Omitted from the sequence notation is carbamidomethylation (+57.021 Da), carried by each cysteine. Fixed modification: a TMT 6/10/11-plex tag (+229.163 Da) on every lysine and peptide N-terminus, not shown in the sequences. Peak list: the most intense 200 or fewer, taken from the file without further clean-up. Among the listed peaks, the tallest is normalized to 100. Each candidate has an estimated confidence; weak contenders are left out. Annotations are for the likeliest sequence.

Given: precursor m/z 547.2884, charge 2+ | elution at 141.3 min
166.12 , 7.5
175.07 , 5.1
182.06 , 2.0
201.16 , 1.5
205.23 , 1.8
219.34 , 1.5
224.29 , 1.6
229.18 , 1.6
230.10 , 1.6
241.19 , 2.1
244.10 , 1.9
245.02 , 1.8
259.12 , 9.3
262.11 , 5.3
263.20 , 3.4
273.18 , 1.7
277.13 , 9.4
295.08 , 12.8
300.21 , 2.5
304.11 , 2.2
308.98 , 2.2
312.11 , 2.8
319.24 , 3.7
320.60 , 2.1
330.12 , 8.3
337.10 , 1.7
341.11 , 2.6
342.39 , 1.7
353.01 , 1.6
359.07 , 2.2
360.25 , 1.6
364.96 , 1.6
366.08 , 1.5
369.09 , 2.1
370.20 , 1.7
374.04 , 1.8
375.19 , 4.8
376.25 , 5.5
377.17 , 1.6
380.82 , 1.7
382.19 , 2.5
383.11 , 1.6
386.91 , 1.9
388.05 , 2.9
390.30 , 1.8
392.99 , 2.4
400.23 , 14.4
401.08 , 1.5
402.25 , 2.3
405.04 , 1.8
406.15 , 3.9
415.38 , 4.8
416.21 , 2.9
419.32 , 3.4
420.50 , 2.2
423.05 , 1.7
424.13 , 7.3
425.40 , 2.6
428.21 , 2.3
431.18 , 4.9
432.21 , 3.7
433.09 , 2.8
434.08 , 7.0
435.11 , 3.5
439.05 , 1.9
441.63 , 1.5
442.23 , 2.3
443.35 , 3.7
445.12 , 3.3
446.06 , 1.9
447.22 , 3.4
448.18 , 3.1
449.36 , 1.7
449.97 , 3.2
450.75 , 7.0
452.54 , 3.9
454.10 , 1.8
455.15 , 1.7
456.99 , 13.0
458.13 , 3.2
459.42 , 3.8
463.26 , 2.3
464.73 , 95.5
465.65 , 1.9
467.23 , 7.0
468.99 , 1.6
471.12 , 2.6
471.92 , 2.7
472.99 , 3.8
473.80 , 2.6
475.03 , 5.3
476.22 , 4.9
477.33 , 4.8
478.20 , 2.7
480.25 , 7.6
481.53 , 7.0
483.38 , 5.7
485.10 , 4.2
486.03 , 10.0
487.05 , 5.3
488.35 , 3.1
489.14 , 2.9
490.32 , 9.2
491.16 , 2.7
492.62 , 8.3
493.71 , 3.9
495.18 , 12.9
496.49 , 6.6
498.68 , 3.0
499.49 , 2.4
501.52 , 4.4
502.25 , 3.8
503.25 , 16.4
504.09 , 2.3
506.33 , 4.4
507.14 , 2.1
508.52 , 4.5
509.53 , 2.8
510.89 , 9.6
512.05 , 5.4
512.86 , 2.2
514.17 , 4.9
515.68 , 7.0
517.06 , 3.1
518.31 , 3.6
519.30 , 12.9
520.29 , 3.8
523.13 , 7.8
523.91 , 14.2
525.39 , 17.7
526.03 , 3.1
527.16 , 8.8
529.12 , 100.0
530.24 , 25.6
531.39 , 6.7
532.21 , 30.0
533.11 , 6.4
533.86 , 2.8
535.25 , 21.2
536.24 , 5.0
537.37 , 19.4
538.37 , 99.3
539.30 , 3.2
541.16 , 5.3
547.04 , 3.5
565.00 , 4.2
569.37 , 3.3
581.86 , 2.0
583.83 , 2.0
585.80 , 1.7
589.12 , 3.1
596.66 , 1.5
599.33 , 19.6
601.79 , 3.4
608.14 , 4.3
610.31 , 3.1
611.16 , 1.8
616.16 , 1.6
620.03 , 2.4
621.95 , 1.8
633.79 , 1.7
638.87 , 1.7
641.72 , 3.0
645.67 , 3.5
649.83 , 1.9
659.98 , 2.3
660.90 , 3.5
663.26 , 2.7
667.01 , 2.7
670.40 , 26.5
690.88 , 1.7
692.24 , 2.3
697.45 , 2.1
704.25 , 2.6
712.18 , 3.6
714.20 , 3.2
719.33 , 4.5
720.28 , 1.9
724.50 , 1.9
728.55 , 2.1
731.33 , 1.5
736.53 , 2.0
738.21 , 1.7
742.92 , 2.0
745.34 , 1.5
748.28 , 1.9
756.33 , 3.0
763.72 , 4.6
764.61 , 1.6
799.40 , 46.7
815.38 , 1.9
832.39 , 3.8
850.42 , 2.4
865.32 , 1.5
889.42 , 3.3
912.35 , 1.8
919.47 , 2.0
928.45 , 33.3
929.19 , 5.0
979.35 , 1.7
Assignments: 166.12 y1, 295.08 y2, 424.13 y3, 495.18 y4, 599.33 b3, 670.40 b4, 799.40 b5, 928.45 b6, 277.13 y2-H2O, 406.15 y3-H2O, 330.12 a1, 538.37 p-H2O(2+)
ID: QQIAEEF
Match confidence: 95%
Theoretical neutral mass: 1092.5654 Da
Mass error: -2.9 ppm
Organism: Rattus norvegicus

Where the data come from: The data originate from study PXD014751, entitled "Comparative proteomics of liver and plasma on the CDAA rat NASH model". The biological source of the sample is Rattus norvegicus. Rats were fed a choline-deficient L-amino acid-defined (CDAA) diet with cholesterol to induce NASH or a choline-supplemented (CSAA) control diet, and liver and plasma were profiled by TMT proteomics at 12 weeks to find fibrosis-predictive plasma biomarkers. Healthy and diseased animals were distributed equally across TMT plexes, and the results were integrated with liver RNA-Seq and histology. Experimental condition: strain: Han Wistar (RjHan:WI); time: 12 weeks on diet; diet: CDAA and CSAA animals mixed in one TMT plex. Proteins were proteolysed with trypsin. MS/MS on Orbitrap Fusion Lumos, fragmentation by CID. The fragment scans are low resolution (about ±0.5 m/z).